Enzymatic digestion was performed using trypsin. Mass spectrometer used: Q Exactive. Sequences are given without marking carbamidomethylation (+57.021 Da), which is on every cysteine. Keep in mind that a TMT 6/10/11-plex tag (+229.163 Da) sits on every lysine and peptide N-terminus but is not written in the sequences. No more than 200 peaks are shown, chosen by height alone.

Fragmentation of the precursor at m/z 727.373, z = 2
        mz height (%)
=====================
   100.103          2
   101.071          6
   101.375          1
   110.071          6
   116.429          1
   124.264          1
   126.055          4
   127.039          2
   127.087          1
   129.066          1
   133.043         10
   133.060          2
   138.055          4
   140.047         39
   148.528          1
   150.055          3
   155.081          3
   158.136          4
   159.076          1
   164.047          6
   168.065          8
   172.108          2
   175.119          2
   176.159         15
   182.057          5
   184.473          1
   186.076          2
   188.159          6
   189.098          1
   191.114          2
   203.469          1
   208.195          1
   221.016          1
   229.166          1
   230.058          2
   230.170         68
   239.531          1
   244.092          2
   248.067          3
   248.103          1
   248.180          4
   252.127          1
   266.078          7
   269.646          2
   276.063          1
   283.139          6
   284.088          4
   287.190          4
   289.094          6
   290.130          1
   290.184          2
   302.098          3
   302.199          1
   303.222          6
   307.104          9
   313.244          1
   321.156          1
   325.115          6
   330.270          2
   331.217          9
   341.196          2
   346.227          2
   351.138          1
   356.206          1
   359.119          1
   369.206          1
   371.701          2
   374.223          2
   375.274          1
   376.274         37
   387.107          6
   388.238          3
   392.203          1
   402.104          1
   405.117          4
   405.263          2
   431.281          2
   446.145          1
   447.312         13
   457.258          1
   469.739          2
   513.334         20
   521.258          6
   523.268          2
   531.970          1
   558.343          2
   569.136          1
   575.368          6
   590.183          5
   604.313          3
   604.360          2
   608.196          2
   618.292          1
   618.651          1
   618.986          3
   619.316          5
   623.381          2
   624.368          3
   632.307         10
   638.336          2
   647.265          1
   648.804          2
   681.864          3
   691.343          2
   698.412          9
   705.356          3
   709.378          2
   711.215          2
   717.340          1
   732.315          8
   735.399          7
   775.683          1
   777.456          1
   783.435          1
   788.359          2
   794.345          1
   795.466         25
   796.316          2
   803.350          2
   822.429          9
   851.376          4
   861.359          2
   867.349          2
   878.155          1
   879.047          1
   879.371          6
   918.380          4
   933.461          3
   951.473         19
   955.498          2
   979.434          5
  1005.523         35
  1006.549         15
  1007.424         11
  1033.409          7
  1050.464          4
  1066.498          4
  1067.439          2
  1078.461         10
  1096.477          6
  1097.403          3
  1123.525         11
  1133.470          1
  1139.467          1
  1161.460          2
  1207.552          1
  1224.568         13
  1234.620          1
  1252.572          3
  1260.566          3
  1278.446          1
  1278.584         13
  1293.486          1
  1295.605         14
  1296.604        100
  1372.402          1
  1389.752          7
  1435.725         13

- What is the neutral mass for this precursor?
  That works out to 1452.731 Da: (m/z − 1.00728) × 2.

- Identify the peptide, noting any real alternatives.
  TGDESCQAK
ID confidence: 0.99
Other contenders: nothing close

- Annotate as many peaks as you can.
  101.071 immonium Q, 133.043 immonium C(cam), 230.170 tag ion, 284.088 GDE-H2O internal, 302.098 GDE internal, 303.222 a1, 331.217 b1, 376.274 y1, 388.238 b2, 447.312 y2, 558.343 y3-NH3, 575.368 y3, 604.313 a4, 632.307 b4, 735.399 y4, 822.429 y5, 851.376 a6, 861.359 b6-H2O, 879.371 b6, 933.461 y6-H2O, 951.473 y6, 979.434 a7, 1007.424 b7, 1050.464 a8, 1066.498 y7, 1078.461 b8, 1123.525 y8

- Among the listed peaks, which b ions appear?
  b1, b2, b4, b6, b7 and b8.

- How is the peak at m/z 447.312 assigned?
  The signal at m/z 447.312 corresponds to y2, namely the last 2 residues (AK), charge 1+.

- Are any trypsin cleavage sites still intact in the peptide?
  There are none.

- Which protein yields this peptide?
  CHAT domain-containing protein (NEMVEDRAFT_v1g218744, A7SWV3), residues 398 to 406 (shared; other genes: 1).